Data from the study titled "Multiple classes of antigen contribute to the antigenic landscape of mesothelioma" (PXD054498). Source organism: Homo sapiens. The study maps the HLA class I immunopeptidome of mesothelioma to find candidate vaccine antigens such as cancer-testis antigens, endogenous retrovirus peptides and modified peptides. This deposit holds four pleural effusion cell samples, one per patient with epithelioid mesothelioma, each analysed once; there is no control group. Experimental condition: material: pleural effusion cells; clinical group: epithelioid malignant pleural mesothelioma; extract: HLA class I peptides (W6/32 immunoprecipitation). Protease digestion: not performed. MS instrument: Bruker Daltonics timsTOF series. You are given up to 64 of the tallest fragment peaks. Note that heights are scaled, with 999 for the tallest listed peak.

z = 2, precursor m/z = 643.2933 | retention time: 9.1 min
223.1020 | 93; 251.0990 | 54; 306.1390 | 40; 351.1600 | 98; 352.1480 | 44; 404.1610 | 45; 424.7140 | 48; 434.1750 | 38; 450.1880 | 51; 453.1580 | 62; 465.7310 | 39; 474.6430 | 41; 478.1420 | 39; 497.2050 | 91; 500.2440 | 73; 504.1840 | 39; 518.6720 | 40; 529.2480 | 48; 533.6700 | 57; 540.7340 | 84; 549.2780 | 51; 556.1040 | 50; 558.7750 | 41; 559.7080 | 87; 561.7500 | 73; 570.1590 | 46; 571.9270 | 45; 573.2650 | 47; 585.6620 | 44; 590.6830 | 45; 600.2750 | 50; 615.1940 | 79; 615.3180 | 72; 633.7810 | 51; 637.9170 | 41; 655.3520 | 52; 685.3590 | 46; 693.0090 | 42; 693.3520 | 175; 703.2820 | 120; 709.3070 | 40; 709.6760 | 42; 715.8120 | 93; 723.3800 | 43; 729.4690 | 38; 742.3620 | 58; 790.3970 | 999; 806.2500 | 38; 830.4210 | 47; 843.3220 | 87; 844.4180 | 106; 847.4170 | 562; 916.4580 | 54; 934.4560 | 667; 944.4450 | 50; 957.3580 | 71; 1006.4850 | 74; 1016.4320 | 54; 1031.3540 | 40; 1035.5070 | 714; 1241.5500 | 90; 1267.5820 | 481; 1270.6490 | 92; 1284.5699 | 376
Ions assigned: a2 at 223.1020 | b2 at 251.0990 | b3 at 352.1480 | y5 at 549.2780 | y7 at 693.3520 | y8 at 790.3970 | y9 at 847.4170 | y10-H2O at 916.4580 | y10 at 934.4560 | b10 at 1006.4850 | y11 at 1035.5070
Possible sequences:
1. SYTSGPGSRISSS: probable
Theoretical neutral mass: 1284.5946 Da | Matched intensity: 48% | Taxon: Homo sapiens | Order taken from the database: S1-Y2, G7-S8, R9-I10